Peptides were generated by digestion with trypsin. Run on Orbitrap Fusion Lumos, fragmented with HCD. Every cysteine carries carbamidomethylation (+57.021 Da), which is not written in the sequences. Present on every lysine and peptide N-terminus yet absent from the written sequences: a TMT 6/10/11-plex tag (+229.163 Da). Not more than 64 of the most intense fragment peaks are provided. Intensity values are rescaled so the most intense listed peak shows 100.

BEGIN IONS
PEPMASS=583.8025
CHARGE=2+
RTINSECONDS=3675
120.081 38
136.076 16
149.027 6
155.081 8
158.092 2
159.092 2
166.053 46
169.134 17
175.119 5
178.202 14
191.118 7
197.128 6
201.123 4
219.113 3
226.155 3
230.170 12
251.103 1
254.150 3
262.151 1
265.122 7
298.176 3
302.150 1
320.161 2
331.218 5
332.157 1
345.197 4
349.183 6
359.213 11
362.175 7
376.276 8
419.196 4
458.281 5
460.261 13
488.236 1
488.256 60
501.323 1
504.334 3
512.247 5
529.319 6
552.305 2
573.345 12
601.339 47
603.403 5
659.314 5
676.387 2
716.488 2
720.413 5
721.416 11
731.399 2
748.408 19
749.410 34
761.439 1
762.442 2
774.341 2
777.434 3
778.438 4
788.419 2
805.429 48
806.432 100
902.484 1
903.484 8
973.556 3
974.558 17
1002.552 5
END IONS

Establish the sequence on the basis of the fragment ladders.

Precursor (2+) at m/z 583.8025: neutral mass 1165.590 Da.

Stepping through the y ions from the C-terminus, beginning from water plus a proton (19.018):
y1 166.053: +147.035 = M(+15.99)
y2 265.122: +99.069 = V
y3 362.175: +97.053 = P
y4 419.196: +57.021 = G
Last y ion to whole peptide (MH+): 747.40 = residues not identified by this step

The b series is read from the N-terminus and starts from a proton (1.007):
b1 359.213: +358.206 = E with the terminal +229.16
b2 488.256: +129.043 = E
b3 601.339: +113.083 = L/I
b4 748.408: +147.069 = F
b5 805.429: +57.021 = G
b6 902.484: +97.055 = P
Subtracting water and the last b ion from MH+: 246.10 = possibly M(+15.99) + V

Matched peptide: EEIFGPVM[Oxidation]. Calculated mass: 1165.589 Da. These steps cannot tell L from I.

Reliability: 0.99
Explained peaks:
166.05  y1 +M[Oxidation]
265.12  y2 +V
362.18  y3 +P
419.20  y4 +G
359.21  b1 +E
488.26  b2 +E
601.34  b3 +I
748.41  b4 +F
805.43  b5 +G
902.48  b6 +P
201.12  y2-CH4SO
298.18  y3-CH4SO
331.22  a1
460.26  a2
573.35  a3
720.41  a4
777.43  a5
155.08  internal-GP
169.13  internal-PV-CO
197.13  internal-PV
254.15  internal-GPV
302.15  internal-FGP
120.08  F immonium
230.17  whole tag